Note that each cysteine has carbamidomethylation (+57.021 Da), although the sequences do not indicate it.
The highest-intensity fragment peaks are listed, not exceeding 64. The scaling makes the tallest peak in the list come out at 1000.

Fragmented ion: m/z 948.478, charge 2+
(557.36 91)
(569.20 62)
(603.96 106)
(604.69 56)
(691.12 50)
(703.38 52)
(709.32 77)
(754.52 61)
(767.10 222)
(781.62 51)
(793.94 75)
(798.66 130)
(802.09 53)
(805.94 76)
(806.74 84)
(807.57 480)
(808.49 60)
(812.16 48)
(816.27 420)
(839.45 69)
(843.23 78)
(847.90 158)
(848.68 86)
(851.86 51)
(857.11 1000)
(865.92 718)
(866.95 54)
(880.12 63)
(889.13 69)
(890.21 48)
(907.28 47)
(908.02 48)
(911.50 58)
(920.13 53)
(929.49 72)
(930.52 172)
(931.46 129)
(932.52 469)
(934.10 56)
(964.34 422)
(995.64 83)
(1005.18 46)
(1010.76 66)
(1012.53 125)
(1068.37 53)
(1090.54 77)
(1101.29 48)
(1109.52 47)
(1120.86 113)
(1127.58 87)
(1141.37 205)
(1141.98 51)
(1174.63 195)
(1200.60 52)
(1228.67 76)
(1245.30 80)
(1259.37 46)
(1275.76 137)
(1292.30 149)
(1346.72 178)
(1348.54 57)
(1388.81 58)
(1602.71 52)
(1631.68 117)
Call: KDVNFSDGTPLTAADVVF [0.99]
PTMs: none
Calculated monoisotopic mass: 1894.9313 Da
Backbone bonds with an ion: 8 of 17
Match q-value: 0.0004
Protein: ABC transporter substrate-binding protein (FXB42_09930, A0A5D0WKR7)
Location: 101-118
Species: Acetobacterium wieringae
Residues whose order the peaks leave open: K1-D7, G8-T9, P10-L11, A14-D15
Matched peaks:
ion	m/z
y9+	932.52
y11+ +GT	1090.54
b9+	964.34
b11+ +PL	1174.63
b12+ +T	1275.76
b13+ +A	1346.72
b15++ +AD	767.10
b16+ +V	1631.68
b16++	816.27
b17++ +V	865.92
b16-H2O++	807.57
b17-H2O++	857.11

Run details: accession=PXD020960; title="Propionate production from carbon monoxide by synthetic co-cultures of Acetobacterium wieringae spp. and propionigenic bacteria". Species in the dataset: Acetobacterium wieringae and Anaerotignum neopropionicum DSM 3847. Sample conditions: strain: Acetobacterium wieringae strain JM + Anaerotignum neopropionicum DSM 3847; material: cell pellet; treatment: carbon monoxide with 20 mM acetate; medium: basal medium with 1 mM formate, 0.1 g/L yeast extract, 20 mM acetate, CO/N2/CO2 (50:30:20) headspace; time: day 15; extract: SDS lysate, in-gel trypsin digest; fraction: gel slice 2. The enzyme used for digestion was trypsin. Measured on LTQ Orbitrap (CID). Fragment masses are of low resolution, good to about 0.5 m/z.